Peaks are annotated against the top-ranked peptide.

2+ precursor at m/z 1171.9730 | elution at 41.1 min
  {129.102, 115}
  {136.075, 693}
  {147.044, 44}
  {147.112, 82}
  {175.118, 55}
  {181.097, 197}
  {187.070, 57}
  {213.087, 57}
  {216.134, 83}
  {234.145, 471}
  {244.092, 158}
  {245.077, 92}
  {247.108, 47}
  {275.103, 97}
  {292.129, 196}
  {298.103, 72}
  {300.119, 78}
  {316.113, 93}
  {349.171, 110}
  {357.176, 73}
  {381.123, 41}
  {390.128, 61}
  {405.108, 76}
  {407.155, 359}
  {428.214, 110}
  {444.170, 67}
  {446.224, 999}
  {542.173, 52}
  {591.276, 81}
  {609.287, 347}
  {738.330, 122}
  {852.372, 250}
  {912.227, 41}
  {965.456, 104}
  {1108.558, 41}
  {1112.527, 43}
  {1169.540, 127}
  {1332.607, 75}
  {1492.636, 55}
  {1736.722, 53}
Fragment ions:
m/z 446.224: y4
m/z 136.075: immonium Y
m/z 234.145: y2
m/z 407.155: b3
m/z 609.287: y5
m/z 852.372: y7
m/z 292.129: b2
m/z 244.092: internal QD
m/z 1169.540: y10
m/z 738.330: y6
m/z 129.102: y1-18
m/z 428.214: y4-18
m/z 349.171: y3
m/z 965.456: y8
m/z 275.103: b2-17
m/z 316.113: internal DAE
m/z 245.077: internal ED
m/z 216.134: y2-18
m/z 147.112: y1
m/z 591.276: y5-18
m/z 300.119: internal PDS
m/z 405.108: internal DEC[+57.0215]
m/z 1332.607: y11
m/z 357.176: internal INE
m/z 298.103: internal DAE-18
m/z 444.170: internal QDAE
m/z 390.128: b3-17
m/z 213.087: internal PD
m/z 187.070: internal DA
m/z 1492.636: y12
m/z 1736.722: y14
m/z 1112.527: y9
m/z 381.123: internal C[+57.0215]YG
Best candidate: YQDAEDEC[+57.0215]YGFINEYPDSK
Probability correct: 99%
Modifications: carbamidomethylation on C8
Elemental formula: C102H139N23O39S
Monoisotopic mass: 2341.9321 Da
Precursor mass error: -0.3 ppm
Explained intensity: 92%
Cleavages seen: 15 of 18
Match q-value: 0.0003
Order taken from the database: Y1-Q2, A4-E5, D6-E7

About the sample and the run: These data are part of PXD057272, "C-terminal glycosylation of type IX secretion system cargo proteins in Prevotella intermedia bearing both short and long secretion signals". The biological material was derived from Prevotella intermedia ATCC 25611 = DSM 20706. Experimental condition: strain: ATCC 25611; medium: brain-heart infusion and tryptic soy broth with hemin, vitamin K and cysteine; time: 24 h growth. Digestion: trypsin. Which instrument? Orbitrap Fusion Lumos.